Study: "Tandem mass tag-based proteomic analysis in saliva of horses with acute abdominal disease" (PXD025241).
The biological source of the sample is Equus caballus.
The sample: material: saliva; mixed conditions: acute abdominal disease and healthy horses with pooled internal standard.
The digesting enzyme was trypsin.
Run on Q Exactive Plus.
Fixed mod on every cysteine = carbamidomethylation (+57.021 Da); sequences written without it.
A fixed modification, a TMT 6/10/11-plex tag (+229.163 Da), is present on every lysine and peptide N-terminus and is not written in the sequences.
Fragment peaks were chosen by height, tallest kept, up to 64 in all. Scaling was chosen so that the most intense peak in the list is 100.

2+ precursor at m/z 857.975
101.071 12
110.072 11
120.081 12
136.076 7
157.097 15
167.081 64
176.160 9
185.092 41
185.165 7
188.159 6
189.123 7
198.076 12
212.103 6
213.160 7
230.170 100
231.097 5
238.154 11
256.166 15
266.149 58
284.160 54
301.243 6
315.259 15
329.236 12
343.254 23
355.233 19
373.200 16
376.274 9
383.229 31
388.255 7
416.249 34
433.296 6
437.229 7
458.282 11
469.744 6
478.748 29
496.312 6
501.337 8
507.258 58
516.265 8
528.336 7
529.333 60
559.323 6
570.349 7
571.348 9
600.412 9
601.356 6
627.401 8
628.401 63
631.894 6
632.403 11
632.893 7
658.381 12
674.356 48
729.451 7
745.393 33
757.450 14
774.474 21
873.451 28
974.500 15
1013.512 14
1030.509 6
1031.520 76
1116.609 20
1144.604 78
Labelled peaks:
101.071 → immonium Q
189.123 → y2
230.170 → cleaved tag
266.149 → PSV-H2O internal
284.160 → PSV internal
301.243 → a1
329.236 → b1
383.229 → PSVV internal
458.282 → b2
496.312 → PSVVL internal
559.323 → b3
571.348 → y6
674.356 → b4
745.393 → b5
873.451 → b6
974.500 → b7
1013.512 → b8-H2O
1031.520 → b8
1116.609 → a9
1144.604 → b9
Interpretation: VETDAQTGLPSVVLG - 0.99
Molecular formula: C72[13C]4H128N17[15N]O26
Monoisotopic mass: 1713.9352 Da
Bonds covered: 10 of 14
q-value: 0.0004
Observed mass: 1713.935 Da
Peptide ends: one end was not made by the enzyme